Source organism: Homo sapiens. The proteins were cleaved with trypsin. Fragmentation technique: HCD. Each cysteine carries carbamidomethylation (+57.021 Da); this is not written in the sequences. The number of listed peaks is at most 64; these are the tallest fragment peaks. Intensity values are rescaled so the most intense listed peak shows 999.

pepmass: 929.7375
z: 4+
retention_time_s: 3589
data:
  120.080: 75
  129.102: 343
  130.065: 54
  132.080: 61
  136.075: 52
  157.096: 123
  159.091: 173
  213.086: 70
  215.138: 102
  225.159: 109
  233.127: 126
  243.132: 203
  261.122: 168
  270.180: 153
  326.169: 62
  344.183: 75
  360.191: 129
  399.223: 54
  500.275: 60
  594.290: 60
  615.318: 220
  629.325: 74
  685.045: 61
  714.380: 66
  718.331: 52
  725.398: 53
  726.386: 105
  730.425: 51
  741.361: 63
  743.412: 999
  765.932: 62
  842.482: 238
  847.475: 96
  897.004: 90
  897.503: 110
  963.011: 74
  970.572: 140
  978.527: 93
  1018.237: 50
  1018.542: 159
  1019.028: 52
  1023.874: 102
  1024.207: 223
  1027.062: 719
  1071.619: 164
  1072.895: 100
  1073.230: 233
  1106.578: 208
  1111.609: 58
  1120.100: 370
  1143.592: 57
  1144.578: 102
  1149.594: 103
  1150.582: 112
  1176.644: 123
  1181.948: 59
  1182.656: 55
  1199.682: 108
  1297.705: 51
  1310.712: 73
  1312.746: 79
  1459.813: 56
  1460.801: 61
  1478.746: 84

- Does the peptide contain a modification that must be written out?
  No.

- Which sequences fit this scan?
  GVLETFSGTETNKIWPYVYAFLQTKVPQRSQK
Conf.: 99%

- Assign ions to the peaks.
  743.412 y6; 842.482 y7; 970.572 y8; 1071.619 y9; 1199.682 y10; 730.425 y12 2+; 765.932 y13 2+; 847.475 y14 2+; 897.004 y15 2+; 978.527 y16 2+; 1027.062 y17 2+; 685.045 y17 3+; 1120.100 y18 2+; 1176.644 y19 2+; 1297.705 y21 2+; 1023.874 y26 3+; 1072.895 y27 3+; 1106.578 y28 3+; 1149.594 y29 3+; 157.096 b2; 270.180 b3; 399.223 b4; 500.275 b5; 1024.207 b27 3+; 725.398 y6-H2O; 726.386 y6-NH3; 1182.656 y10-NH3; 1018.542 y17-NH3 2+; 629.325 b6-H2O; 1478.746 b26-NH3 2+; 129.102 a2; 215.138 int. LE-CO; 233.127 int. PY-CO; 243.132 int. LE; 261.122 int. PY; 326.169 int. LET-H2O; 344.183 int. LET; 360.191 int. PYV; 594.290 int. PYVYA; 741.361 int. PYVYAF; 120.080 immonium F; 136.075 immonium Y; 159.091 immonium W; 897.503 y15 2+ 13C; 1073.230 y27 3+ 13C

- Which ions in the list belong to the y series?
  y6, y7, y8, y9, y10, y12, y13, y14, y15, y16, y17, y18, y19, y21, y26, y27, y28 and y29.

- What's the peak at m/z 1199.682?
  The annotation at m/z 1199.682 is y10, which stands for the last 10 residues (QTKVPQRSQK), charge 1+.

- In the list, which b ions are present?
  b2, b3, b4, b5 and b27.

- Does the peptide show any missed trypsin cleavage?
  The count is 3, after K13, K25 and R29.